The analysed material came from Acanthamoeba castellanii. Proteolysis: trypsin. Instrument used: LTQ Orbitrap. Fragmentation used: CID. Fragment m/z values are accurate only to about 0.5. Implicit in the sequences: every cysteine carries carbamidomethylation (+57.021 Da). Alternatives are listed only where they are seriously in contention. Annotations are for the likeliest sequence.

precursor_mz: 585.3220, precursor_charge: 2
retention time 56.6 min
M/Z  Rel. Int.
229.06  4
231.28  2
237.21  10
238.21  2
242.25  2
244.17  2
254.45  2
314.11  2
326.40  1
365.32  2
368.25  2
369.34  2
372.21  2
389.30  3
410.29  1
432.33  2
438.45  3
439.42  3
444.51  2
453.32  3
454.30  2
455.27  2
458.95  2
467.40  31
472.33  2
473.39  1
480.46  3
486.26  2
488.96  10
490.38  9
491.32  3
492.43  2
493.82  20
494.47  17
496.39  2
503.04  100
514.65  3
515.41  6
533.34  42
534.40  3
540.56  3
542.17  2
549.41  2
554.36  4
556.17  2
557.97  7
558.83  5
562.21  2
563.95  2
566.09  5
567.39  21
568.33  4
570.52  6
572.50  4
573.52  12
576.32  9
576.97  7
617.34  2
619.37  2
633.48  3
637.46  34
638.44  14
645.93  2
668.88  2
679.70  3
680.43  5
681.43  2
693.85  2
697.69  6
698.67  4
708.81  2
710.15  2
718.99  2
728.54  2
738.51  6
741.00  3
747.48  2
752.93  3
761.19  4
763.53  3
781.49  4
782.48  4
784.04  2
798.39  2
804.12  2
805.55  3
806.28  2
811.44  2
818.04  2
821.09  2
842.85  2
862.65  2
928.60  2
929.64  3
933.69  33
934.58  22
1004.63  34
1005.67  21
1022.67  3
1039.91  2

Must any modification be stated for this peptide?
The answer is no.

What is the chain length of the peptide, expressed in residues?
The peptide is 11 residues long.

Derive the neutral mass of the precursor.
1168.629 Da, which is the difference m/z − 1.00728 multiplied by 2.

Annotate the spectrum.
mz,ion
237.21,y2
389.30,b3
467.40,b9^2+
490.38,b4
491.32,b4 13C
493.82,b10-H2O^2+
503.04,b10^2+
533.34,y6
534.40,y6 13C
576.32,parent-H2O^2+
619.37,b5-H2O
637.46,b5
638.44,b5 13C
680.43,y7
681.43,y7 13C
763.53,y8-H2O
781.49,y8
805.55,b7
933.69,b9
934.58,b9 13C
1004.63,b10
1005.67,b10 13C

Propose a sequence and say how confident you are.
KLFTFPAGAAF
Confidence: 99%

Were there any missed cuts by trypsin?
n = 1; after K1.

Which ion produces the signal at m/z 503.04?
The signal at m/z 503.04 is annotated b10^2+: the first 10 residues (KLFTFPAGAA), charge 2+.

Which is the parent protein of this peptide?
Leucine-binding protein domain-containing protein (ACA1_109120, L8GCL7), residues 105 to 115.

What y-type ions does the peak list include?
y2, y6, y7 and y8.